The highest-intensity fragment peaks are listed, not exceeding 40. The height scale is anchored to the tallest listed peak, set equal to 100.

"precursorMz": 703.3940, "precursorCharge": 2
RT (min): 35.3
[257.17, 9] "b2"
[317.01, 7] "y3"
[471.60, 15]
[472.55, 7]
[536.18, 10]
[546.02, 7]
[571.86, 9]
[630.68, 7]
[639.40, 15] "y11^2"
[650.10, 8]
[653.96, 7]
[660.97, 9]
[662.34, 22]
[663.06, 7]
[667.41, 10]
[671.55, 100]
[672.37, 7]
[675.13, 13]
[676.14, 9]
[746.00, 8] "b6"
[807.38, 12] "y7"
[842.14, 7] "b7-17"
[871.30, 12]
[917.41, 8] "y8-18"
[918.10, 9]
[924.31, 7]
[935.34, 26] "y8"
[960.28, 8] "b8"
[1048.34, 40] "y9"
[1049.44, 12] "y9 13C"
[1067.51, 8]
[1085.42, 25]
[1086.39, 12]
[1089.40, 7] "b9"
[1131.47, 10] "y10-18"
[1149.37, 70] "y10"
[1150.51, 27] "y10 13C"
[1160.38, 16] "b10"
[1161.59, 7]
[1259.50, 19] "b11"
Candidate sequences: {"[+57.0215]-AKTIQM[+15.9949]LTEAVK": 0.70, "something else": 0.30}
Precursor neutral mass: 1404.773 Da

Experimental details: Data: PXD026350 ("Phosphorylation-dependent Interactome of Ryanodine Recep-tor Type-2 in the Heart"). The sample material stems from Mus musculus. The sample: material: heart ventricle lysate. Proteolysis: trypsin. Note that the data were acquired on LTQ Orbitrap Discovery with CID fragmentation. Fragment tolerance: 0.5 m/z.